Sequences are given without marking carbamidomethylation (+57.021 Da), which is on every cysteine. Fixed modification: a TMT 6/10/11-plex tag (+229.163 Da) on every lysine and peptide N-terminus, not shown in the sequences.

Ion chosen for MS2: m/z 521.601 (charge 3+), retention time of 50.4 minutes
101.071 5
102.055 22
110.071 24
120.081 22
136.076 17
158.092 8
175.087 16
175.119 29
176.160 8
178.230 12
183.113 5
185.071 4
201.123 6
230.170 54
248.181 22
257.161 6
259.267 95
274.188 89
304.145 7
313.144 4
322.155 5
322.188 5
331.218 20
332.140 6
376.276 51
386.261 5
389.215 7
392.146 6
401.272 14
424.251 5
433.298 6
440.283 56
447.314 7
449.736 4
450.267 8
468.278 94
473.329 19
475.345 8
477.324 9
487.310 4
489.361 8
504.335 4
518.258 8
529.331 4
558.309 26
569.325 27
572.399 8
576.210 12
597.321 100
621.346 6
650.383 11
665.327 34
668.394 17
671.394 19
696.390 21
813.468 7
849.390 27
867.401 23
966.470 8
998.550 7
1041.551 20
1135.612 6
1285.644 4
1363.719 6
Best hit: THEVW[Oxidation]FEDVR
Estimated confidence: 0.90
Competing matches: none
Chemical formula: C68[13C]4H104N17[15N]O21; Calculated monoisotopic mass: 1561.7728 Da; Cleavages seen: 9 of 9; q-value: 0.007; Source protein: Putative sporulation-specific glycosylase YdhD (ydhD, O05495); Order not fixed by the main ion series: none
Assignments:
101.071 5 n/a
102.055 22 immonium E
110.071 24 immonium H
120.081 22 immonium F
136.076 17 n/a
158.092 8 y1-NH3
175.087 16 n/a
175.119 29 y1
176.160 8 n/a
178.230 12 n/a
183.113 5 n/a
185.071 4 n/a
201.123 6 n/a
230.170 54 cleaved tag
248.181 22 n/a
257.161 6 y2-NH3
259.267 95 n/a
274.188 89 y2
304.145 7 n/a
313.144 4 n/a
322.155 5 n/a
322.188 5 n/a
331.218 20 b1
332.140 6 n/a
376.276 51 n/a
386.261 5 n/a
389.215 7 y3
392.146 6 internal FED
401.272 14 n/a
424.251 5 n/a
433.298 6 n/a
440.283 56 a2
447.314 7 n/a
449.736 4 b5 2+
450.267 8 b2-H2O
468.278 94 b2
473.329 19 n/a
475.345 8 n/a
477.324 9 n/a
487.310 4 n/a
489.361 8 n/a
504.335 4 n/a
518.258 8 y4
529.331 4 n/a
558.309 26 n/a
569.325 27 a3
572.399 8 n/a
576.210 12 n/a
597.321 100 b3
621.346 6 n/a
650.383 11 n/a
665.327 34 y5
668.394 17 a4
671.394 19 n/a
696.390 21 b4
813.468 7 n/a
849.390 27 y6-H2O
867.401 23 y6
966.470 8 y7
998.550 7 n/a
1041.551 20 n/a
1135.612 6 n/a
1285.644 4 n/a
1363.719 6 n/a

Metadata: The biological material was derived from Bacillus subtilis PY79. The sample: strain: PY79; material: mature spores; extract: high pH reversed-phase peptide fraction; fraction: 2. Proteins were digested with trypsin. Acquired on Orbitrap Fusion.